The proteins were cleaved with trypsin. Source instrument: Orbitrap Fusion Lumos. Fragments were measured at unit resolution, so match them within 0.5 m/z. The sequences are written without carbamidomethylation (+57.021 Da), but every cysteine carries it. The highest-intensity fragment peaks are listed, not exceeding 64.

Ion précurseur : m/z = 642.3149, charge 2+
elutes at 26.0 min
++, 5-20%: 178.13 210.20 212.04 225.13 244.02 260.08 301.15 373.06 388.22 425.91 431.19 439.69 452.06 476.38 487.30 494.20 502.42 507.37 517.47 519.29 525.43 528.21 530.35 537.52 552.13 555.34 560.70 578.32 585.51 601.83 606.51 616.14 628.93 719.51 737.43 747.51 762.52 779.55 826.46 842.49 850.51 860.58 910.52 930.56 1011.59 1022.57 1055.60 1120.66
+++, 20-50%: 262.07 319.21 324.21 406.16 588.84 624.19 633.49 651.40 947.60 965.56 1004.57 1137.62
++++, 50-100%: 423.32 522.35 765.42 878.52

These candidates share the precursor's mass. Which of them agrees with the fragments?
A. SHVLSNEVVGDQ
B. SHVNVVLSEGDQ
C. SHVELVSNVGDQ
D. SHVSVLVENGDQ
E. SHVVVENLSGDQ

Pick E, SHVVVENLSGDQ. Matching the b and y ions to the spectrum gives 8 for A, 9 for B, 7 for C, 8 for D and 17 for E.

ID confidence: confident
Identified fragments:
b2: 225.13
y2: 262.07
y3-H2O: 301.15
y3: 319.21
b3: 324.21
y4-H2O: 388.22
y4: 406.16
b4: 423.32
y5: 519.29
b5: 522.35
precursor-H2O^2: 633.49
b6: 651.40
a7: 737.43
b7-H2O: 747.51
y7: 762.52
b7: 765.42
a8: 850.51
b8-H2O: 860.58
b8: 878.52
b9-H2O: 947.60
b9: 965.56
b10-H2O: 1004.57
b10: 1022.57
b11-NH3: 1120.66
b11: 1137.62